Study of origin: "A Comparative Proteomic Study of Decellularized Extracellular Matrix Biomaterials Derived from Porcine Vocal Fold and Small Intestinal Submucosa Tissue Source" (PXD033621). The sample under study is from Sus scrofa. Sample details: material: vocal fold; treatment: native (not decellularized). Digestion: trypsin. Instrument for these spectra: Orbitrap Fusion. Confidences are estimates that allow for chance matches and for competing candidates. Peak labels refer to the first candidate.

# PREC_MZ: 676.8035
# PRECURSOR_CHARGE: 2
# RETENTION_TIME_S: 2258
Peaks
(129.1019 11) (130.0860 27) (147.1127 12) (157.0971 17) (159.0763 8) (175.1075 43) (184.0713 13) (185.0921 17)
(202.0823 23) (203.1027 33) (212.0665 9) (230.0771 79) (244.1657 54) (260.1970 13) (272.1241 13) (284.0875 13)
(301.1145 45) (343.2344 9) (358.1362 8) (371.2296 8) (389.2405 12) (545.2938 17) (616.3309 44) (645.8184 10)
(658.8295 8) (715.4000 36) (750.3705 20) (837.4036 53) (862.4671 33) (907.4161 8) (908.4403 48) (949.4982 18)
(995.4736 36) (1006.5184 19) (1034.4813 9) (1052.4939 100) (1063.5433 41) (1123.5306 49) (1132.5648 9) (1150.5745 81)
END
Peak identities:
147.1127 y1 +K
260.1970 y2 +L
389.2405 y3 +E
750.3705 y6 +C(+58.01)SI
837.4036 y7 +S
908.4403 y8 +A
995.4736 y9 +S
1052.4939 y10 +G
1123.5306 y11 +A
230.0771 b2 +ND
301.1145 b3 +A
358.1362 b4 +G
129.1019 y1-H2O
130.0860 y1-NH3
371.2296 y3-H2O
1034.4813 y10-H2O
212.0665 b2-H2O
284.0875 b3-NH3
202.0823 a2
159.0763 int(SA)
Assignment: NDAGSASC(+58.01)SIELK (99%)
Mass error: -0.1 ppm; Protein match: Titin (A0A480SN35); Organism: Sus scrofa; Measured neutral mass: 1351.592 Da